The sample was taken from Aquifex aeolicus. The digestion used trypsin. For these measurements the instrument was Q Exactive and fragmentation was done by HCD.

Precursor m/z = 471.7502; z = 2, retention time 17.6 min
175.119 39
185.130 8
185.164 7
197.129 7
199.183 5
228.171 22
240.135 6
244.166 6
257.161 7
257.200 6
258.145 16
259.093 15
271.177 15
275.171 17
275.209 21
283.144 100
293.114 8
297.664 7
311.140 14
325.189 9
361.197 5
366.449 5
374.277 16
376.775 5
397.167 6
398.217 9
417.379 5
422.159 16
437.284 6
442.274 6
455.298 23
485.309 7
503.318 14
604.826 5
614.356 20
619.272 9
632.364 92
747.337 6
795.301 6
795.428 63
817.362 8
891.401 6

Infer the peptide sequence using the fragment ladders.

With a charge of 2+, the precursor at m/z 471.7502 amounts to 941.486 Da as a neutral molecule.

y ladder (C-terminus first), start = water + proton (19.018):
y2 275.209: +256.191 = perhaps K + K
y3 374.277: +99.068 = V
y4 503.318: +129.041 = E
y5 632.364: +129.046 = E
y6 795.428: +163.064 = Y
From the last y ion to the intact peptide (MH+): 147.07 = F

Partial sequence: FYEEV[256.191 Da].

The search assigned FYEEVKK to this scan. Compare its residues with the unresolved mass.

The gap of 256.191 is KK, calculated 256.190.
Total: 941.486 Da calculated, 941.486 Da from the precursor.

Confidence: 0.99
Annotated peaks:
- 275.209: y2
- 374.277: y3
- 503.318: y4
- 632.364: y5
- 795.428: y6
- 398.217: y6++
- 311.140: b2
- 257.200: y2-H2O
- 485.309: y4-H2O
- 614.356: y5-H2O
- 283.144: a2
- 228.171: VK internal
- 259.093: EE internal
- 293.114: YE internal
- 422.159: YEE internal